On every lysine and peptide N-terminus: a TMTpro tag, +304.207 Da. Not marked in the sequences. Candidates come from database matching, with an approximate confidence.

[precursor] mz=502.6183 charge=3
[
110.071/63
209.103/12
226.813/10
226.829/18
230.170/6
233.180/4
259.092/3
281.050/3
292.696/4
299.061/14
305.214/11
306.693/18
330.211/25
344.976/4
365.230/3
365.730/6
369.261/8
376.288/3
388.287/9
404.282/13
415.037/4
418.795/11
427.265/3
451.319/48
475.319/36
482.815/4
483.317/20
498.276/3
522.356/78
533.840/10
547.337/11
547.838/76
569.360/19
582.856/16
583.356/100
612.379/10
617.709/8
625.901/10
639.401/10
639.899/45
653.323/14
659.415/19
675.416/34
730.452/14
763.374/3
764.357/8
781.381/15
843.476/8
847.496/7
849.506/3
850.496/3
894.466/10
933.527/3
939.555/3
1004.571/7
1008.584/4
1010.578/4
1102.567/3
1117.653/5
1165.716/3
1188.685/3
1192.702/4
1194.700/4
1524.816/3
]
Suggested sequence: VAHLQSYIDR
Confidence: very high
Chemical formula: C61[13C]7H109N17[15N]2O19; Precursor error: +0.5 ppm; Matched intensity: 22%; Precursor neutral mass: 1504.833 Da; Residues the ladder does not order: S6-R10
Ion assignments: Imm-H 110.071, tag ion 305.214, b3²⁺ 306.693, a1 376.288, b1 404.282, b5²⁺ 427.265, b2 475.319, b3 612.379, y5 653.323, y6-H2O 763.374, y6-NH3 764.357, y6 781.381, y7 894.466, y9 1102.567

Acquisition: Protein digestion was performed with trypsin. Acquisition was done on Orbitrap Fusion Lumos.